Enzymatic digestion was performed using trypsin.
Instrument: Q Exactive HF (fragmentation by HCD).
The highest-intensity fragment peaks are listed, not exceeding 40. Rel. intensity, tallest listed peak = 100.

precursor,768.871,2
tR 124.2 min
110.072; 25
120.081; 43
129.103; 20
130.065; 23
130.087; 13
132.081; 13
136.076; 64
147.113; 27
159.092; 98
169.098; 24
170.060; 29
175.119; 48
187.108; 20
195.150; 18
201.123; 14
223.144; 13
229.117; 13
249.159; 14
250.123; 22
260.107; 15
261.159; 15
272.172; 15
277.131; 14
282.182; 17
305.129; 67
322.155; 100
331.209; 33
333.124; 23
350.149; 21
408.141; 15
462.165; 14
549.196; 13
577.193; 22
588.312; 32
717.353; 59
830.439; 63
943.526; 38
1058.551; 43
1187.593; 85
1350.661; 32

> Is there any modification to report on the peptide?
None.

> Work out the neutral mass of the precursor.
1535.727 Da; that is (m/z − 1.00728) times 2.

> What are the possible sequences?
WYEDLLEQEGVR
Confidence: 99%

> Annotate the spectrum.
{"136.076": "Y immonium", "159.092": "W immonium", "175.119": "y_1", "201.123": "int DL-CO", "229.117": "int DL", "322.155": "a_2", "331.209": "y_3", "350.149": "b_2", "408.141": "int YED", "588.312": "y_5", "717.353": "y_6", "830.439": "y_7", "943.526": "y_8", "1058.551": "y_9", "1187.593": "y_10", "1350.661": "y_11"}

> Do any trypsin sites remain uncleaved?
Zero.

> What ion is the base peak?
The peak at m/z 322.155 belongs to a_2, i.e. the first 2 residues (WY), charge 1+, minus CO.